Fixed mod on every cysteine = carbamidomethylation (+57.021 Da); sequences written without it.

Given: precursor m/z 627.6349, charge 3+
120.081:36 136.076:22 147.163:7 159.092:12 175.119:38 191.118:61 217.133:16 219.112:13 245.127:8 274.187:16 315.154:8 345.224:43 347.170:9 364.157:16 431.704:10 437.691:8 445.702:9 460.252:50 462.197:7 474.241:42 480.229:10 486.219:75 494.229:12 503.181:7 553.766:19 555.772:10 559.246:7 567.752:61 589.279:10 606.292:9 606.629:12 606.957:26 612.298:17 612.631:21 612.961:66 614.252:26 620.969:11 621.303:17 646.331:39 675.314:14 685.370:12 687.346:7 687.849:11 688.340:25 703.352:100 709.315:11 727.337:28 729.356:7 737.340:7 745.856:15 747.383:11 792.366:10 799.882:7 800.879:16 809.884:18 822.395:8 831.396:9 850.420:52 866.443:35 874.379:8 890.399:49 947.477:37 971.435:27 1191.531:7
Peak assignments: 175.119 is y1; 274.187 is y2; 345.224 is y3; 460.252 is y4; 646.331 is y5; 747.383 is y6; 219.112 is b2; 347.170 is b3; 614.252 is b5; 727.337 is b6; 890.399 is b7; 445.702 is b7++; 494.229 is b8++; 315.154 is y5-NH3++; 559.246 is b9-NH3++; 191.118 is a2; 120.081 is immonium F; 136.076 is immonium Y; 159.092 is immonium W
Assignment: AFQDKLYPFTWDAVR + an aluminium ion in place of three protons (+23.958 Da) (site open)
Conf.: probable
Source protein: Maltose/maltodextrin-binding periplasmic protein (malE, P0AEX9)
Protein positions: 110-124
Species: Escherichia coli
Precursor neutral mass: 1879.883 Da

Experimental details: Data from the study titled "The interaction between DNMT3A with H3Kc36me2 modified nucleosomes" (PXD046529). Taxonomy: Homo sapiens. DNMT3A1(1-427):H3Kc36me2 nucleosome complex cross-linked with EDC/sulfo-NHS, high-MW SDS-PAGE bands excised, trypsin digested, StageTip desalted; EASY-Spray 50 cm C18 nanoLC, Orbitrap Fusion Lumos, DDA, HCD, high/high acquisition. Recorded for this sample: material: recombinant DNMT3A1 (1-427) in complex with H3Kc36me2 nucleosomes; treatment: EDC/sulfo-NHS cross-linking; extract: gel bands above DNMT3A1 1-427, tryptic digest. The protease used was trypsin. MS used: Orbitrap Fusion Lumos.